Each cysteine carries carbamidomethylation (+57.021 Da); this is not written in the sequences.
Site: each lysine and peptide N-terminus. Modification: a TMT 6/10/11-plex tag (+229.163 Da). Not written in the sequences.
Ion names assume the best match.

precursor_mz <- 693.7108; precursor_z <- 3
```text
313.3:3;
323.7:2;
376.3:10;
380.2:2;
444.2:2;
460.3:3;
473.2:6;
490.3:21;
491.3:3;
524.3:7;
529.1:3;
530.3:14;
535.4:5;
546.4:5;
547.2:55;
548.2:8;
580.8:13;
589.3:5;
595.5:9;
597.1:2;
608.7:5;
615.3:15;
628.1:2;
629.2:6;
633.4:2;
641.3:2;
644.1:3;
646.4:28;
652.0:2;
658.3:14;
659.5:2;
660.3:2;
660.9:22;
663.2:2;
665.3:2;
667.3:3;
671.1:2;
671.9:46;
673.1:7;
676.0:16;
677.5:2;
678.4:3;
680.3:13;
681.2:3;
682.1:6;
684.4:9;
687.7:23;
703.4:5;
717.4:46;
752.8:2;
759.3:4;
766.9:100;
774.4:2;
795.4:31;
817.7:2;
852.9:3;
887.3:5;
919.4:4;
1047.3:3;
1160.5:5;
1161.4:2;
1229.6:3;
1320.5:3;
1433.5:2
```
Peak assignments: {"376.3": "y1", "490.3": "y2", "547.2": "y3", "646.4": "y4", "759.3": "y5", "919.4": "y6", "460.3": "y6++", "774.4": "b5", "887.3": "b6", "1047.3": "b7", "524.3": "b7++", "1160.5": "b8", "580.8": "b8++", "1320.5": "b9", "660.9": "b9++", "1433.5": "b10", "717.4": "b10++", "766.9": "b11++", "795.4": "b12++", "473.2": "y2-NH3", "530.3": "y3-NH3", "687.7": "p-H2O+++", "491.3": "y2 isotope", "548.2": "y3 isotope", "1161.4": "b8 isotope"}
Top candidate: MLGNEICLCIVGNK (99%)
Error: +0.6 ppm
Share of listed intensity explained: 65%
Source protein: Ras-related protein Rab-21 (Rab21, P35282)
Protein's organism: Mus musculus
Residues the ladder does not order: M1-E5

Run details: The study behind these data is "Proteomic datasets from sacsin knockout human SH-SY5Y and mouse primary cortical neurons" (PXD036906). The sample originates from Mus musculus. Protease for the digest: trypsin. Fragmentation type: CID. The fragment scans are low resolution (about ±0.5 m/z).